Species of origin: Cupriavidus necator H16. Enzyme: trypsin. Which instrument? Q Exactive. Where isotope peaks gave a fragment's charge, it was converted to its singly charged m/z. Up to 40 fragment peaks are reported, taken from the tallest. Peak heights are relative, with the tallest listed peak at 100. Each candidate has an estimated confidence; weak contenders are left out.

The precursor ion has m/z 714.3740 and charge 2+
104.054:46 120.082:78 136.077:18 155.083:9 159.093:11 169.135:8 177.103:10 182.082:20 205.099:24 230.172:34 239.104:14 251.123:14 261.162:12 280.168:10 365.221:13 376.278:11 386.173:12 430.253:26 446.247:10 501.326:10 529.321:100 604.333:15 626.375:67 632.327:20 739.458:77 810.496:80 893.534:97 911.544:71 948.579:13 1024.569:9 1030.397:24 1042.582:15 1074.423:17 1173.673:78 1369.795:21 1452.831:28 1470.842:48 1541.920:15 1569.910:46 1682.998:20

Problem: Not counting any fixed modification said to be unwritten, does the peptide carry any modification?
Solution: Yes, it carries a TMT 6/10/11-plex tag on the N-terminus.

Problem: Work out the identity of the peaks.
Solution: b3 = 529.32; b7-H2O = 893.53; b6 = 810.50; immonium F = 120.08; b5 = 739.46; b7 = 911.54; b4 = 626.38; immonium M = 104.05; whole tag = 230.17; b2 = 430.25; internal FG = 205.10; y1 = 182.08; immonium Y = 136.08; b8 = 1042.58; y2 = 239.10; y3 = 386.17; internal FG-CO = 177.10; a3 = 501.33; b8-H2O = 1024.57

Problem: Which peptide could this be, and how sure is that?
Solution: [+229.1629]-AEVPLATMFGY (prob. 99%)

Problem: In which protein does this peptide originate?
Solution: Elongation factor G (fusA, A0A1K0ISR6), residues 653 to 663.

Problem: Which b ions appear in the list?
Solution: b2, b3, b4, b5, b6, b7 and b8.